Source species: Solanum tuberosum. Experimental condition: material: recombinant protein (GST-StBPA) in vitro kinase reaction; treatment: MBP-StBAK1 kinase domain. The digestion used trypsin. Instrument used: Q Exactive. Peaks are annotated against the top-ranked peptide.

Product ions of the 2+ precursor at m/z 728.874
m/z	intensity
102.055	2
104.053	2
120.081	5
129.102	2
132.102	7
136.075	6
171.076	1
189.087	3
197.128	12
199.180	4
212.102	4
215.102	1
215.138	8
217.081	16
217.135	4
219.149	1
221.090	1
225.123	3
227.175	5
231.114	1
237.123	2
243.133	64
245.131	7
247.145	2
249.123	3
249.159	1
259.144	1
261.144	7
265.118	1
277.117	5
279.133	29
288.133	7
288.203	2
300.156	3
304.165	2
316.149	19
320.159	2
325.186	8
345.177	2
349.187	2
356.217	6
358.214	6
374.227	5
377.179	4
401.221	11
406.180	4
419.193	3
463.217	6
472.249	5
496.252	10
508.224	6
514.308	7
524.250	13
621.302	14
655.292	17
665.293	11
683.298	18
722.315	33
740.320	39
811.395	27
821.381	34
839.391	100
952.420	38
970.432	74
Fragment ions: 102.055 immonium E; 104.053 immonium M; 120.081 immonium F; 132.102 y1; 136.075 immonium Y; 189.087 a2; 199.180 internal-LL-CO; 215.102 internal-DV; 217.081 b2; 217.135 internal-ML-CO; 219.149 internal-VF-CO; 221.090 internal-GY; 227.175 internal-LL; 231.114 internal-VM; 243.133 y2-H2O; 245.131 internal-ML; 247.145 internal-VF; 261.144 y2; 304.165 internal-VFG; 316.149 b3; 320.159 internal-YGV; 356.217 y3-H2O; 358.214 internal-MLL; 374.227 y3; 377.179 internal-GYGV; 401.221 internal-GVML; 419.193 internal-DVFG; 463.217 b4; 665.293 b6-H2O; 683.298 b6; 722.315 b7-H2O; 740.320 b7; 811.395 a8; 821.381 b8-H2O; 839.391 b8; 952.420 b9-H2O; 970.432 b9
Call: TDVFGYGVMLLEL (confident, 99%)
Modifications: none; Elemental formula: C68H105N13O20S; Calculated monoisotopic mass: 1455.7320 Da; Share of listed intensity explained: 77%; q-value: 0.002; Stretches of unproven order: T1-D2, G5-Y6